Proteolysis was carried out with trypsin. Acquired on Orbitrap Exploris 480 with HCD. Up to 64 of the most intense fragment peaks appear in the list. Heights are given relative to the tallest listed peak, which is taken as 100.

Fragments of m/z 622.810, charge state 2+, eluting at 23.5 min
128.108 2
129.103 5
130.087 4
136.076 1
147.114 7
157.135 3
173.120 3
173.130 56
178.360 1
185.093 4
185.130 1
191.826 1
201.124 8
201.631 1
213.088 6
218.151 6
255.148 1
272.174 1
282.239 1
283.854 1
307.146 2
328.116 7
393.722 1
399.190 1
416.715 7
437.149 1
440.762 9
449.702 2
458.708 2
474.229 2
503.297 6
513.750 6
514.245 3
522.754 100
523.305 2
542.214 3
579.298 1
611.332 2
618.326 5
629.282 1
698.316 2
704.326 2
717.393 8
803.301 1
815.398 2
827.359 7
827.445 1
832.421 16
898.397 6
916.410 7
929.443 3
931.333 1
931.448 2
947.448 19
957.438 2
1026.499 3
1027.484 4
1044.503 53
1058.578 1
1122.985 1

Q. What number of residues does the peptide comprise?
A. A total of 11 residues.

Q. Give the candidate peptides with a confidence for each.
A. SIPDDVDREAK
Reliability: 99%
Other possibilities: none in contention

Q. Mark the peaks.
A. 129.103 [y(1)-18], 130.087 [y(1)-17], 147.114 [y(1)], 173.130 [a(2)], 185.093 [int. PD-28], 201.124 [b(2)], 213.088 [int. PD], 218.151 [y(2)], 328.116 [int. PDD], 416.715 [y(7)^2+], 474.229 [y(8)^2+], 503.297 [y(4)], 513.750 [y(9)-18^2+], 514.245 [b(9)^2+], 522.754 [y(9)^2+], 542.214 [int. PDDVD], 579.298 [y(10)^2+], 618.326 [y(5)], 698.316 [int. PDDVDR], 717.393 [y(6)], 815.398 [y(7)-17], 832.421 [y(7)], 929.443 [y(8)-18], 947.448 [y(8)], 1026.499 [y(9)-18], 1027.484 [b(9)], 1044.503 [y(9)]

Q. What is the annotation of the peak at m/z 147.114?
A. At m/z 147.114 the ion is y(1), which denotes the last residue (K), charge 1+.

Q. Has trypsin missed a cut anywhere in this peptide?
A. 1: after R8.